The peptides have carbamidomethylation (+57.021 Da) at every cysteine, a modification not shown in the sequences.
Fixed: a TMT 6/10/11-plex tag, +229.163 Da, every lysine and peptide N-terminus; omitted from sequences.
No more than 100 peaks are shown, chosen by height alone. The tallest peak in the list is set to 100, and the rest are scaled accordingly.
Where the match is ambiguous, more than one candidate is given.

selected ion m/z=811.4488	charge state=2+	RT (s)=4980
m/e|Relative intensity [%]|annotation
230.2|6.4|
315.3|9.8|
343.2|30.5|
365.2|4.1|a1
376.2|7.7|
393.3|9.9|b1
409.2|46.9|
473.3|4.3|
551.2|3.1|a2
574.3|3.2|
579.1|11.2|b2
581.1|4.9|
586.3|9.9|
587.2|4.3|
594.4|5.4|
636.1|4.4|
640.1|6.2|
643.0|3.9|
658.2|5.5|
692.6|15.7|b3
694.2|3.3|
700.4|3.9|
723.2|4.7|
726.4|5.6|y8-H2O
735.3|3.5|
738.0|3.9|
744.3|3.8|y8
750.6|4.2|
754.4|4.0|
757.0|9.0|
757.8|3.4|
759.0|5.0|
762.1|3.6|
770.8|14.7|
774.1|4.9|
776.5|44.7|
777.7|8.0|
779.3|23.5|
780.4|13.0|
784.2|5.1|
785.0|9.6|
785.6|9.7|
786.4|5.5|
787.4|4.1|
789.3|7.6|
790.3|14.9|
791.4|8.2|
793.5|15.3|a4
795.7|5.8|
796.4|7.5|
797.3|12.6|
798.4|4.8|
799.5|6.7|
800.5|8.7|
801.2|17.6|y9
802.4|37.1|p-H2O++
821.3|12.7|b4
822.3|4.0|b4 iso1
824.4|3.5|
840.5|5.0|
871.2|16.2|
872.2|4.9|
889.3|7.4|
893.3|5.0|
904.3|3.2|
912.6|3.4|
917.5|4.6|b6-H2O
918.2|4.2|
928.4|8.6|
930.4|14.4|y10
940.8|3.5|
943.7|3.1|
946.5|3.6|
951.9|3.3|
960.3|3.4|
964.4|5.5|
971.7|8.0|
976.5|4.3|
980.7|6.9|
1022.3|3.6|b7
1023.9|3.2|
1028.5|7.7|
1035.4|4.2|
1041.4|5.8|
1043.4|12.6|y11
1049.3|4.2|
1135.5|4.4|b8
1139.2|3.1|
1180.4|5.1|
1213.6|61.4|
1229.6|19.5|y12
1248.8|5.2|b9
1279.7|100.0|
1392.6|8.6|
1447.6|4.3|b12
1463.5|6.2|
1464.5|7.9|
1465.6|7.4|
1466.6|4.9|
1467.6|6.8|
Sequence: YWLEGGSLLGAAR
Estimated confidence: very strong, 99%
PTMs: only the fixed ones | Molecular formula: C72[13C]4H117N18[15N]O20 | Theoretical neutral mass: 1620.8827 Da | Cleavages seen: 9 of 12 | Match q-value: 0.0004 | Protein match: Ribitol 5-phosphate transferase FKRP (Fkrp, Q8CG64) | Taxon: Mus musculus

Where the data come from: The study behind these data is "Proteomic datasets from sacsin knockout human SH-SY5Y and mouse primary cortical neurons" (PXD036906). The origin of the sample is Mus musculus. The peptides result from digestion with trypsin. The data were collected using CID fragmentation. Fragment masses are of low resolution, good to about 0.5 m/z.